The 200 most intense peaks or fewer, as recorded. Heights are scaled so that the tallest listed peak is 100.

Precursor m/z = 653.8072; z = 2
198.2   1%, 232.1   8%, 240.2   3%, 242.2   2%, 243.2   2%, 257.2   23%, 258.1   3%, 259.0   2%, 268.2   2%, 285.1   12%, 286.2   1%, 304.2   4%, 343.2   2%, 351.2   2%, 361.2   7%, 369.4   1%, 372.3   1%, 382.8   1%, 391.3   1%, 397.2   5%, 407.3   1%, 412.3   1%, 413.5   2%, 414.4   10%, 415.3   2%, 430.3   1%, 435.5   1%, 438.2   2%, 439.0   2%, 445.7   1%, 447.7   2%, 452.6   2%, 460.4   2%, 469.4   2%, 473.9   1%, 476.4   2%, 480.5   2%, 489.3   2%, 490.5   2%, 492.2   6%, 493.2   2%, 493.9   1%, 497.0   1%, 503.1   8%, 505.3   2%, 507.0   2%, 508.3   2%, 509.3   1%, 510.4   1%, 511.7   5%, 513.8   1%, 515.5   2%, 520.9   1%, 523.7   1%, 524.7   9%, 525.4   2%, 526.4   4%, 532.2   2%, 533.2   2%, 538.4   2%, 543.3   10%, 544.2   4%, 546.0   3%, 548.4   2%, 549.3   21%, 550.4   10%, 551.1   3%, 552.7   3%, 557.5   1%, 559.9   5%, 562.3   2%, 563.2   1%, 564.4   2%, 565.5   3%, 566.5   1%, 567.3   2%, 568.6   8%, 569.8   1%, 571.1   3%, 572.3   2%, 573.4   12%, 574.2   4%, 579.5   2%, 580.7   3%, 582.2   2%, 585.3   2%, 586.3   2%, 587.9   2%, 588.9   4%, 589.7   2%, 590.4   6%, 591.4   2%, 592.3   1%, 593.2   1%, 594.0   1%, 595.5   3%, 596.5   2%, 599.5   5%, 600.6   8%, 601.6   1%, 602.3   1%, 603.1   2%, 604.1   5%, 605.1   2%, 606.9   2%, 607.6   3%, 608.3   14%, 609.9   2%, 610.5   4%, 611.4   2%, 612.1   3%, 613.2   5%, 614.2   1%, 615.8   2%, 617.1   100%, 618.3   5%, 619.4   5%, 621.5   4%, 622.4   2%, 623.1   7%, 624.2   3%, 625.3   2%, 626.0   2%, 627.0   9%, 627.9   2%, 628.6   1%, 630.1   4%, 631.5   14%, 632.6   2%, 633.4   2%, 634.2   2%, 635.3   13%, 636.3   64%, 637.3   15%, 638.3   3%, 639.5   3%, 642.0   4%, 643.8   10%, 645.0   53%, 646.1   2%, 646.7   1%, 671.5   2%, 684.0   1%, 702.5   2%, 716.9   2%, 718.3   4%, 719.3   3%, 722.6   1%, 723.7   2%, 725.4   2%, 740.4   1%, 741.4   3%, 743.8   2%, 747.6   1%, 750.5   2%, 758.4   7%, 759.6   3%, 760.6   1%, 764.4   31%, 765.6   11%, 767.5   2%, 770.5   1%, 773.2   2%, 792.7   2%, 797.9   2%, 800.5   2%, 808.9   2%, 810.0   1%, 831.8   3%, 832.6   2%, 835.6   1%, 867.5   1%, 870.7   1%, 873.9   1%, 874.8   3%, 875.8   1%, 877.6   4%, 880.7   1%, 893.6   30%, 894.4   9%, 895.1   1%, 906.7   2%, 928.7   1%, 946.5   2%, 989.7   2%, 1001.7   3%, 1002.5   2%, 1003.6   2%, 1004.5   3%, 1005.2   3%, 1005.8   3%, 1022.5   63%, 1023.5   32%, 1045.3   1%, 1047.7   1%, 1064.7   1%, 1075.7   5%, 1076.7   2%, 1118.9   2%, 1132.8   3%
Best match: [+57.0215]-NIEEKSGMEGR (0.60)
Observed mass: 1305.600 Da
Peaks accounted for: 232.1 is y2; 257.2 is a2; 268.2 is b2-NH3; 285.1 is b2; 361.2 is y3; 397.2 is b3-NH3; 414.4 is b3; 415.3 is b3 iso1; 492.2 is y4; 493.2 is y4 iso1; 543.3 is b4; 544.2 is b4 iso1; 549.3 is y5; 550.4 is y5 iso1; 636.3 is y6; 637.3 is y6 iso1; 645.0 is prec-H2O++; 741.4 is b6-NH3; 758.4 is b6; 759.6 is b6 iso1; 764.4 is y7; 765.6 is y7 iso1; 893.6 is y8; 894.4 is y8 iso1; 1004.5 is y9-H2O; 1022.5 is y9; 1023.5 is y9 iso1

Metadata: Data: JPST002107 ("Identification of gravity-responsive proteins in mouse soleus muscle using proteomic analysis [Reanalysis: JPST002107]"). The biological material was derived from Mus musculus. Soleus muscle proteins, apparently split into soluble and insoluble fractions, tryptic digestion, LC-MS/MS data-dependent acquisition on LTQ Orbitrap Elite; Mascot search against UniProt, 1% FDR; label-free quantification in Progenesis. Proteins were proteolysed with trypsin. Spectra were acquired by CID fragmentation; the instrument was LTQ Orbitrap Elite. Fragment masses are of low resolution, good to about 0.5 m/z.